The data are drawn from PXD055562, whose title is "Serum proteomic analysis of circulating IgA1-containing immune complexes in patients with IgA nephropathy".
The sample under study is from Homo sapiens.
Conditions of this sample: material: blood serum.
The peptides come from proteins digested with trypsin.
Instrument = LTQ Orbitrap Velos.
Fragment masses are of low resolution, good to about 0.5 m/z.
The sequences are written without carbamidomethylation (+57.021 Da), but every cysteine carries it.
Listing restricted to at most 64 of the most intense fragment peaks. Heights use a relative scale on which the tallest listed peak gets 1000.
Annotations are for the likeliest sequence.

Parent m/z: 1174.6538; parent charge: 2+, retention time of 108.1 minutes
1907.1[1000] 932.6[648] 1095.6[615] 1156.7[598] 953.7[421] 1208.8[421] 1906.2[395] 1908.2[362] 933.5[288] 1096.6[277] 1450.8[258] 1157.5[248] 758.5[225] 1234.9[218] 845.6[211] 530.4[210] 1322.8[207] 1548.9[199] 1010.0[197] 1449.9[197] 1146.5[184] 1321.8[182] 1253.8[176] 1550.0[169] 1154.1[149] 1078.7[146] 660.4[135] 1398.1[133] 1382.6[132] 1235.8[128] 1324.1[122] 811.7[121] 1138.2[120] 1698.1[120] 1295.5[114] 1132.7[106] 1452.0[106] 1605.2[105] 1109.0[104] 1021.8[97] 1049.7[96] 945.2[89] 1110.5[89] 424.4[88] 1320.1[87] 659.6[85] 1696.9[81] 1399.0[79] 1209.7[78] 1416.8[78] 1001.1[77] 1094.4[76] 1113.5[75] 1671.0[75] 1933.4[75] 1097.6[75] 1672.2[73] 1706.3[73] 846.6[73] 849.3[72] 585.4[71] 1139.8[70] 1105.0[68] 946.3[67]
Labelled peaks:
530.4  y4
758.5  y6 +VE
845.6  y7 +S
932.6  y8 +S
1095.6  y9 +Y
1208.8  y10 +L
1321.8  y11 +L
1450.8  y12 +Q(+0.98)
1696.9  y14 +FV
849.3  y14(2+)
1907.1  y16 +PL
1253.8  b11
1416.8  b12 +Y
1078.7  y9-NH3
945.2  y16-H2O(2+)
424.4  b4-H2O
846.6  y7+i
933.5  y8+i
1096.6  y9+i
1209.7  y10+i
1452.0  y12+i
1908.2  y16+i
Proposed sequence: LNTIPLFVQ(+0.98)LLYSSVENIQR, tentative, 50%; else LNTIPLFVQLLYSSVENIQR as its M+1 isotope, speculative, 25%; else LN(+0.98)TIPLFVQLLYSSVENIQR, speculative, 15%
From protein: Junction plakoglobin (JUP, P14923)
Residues: 583-602
Observed mass: 2347.293 Da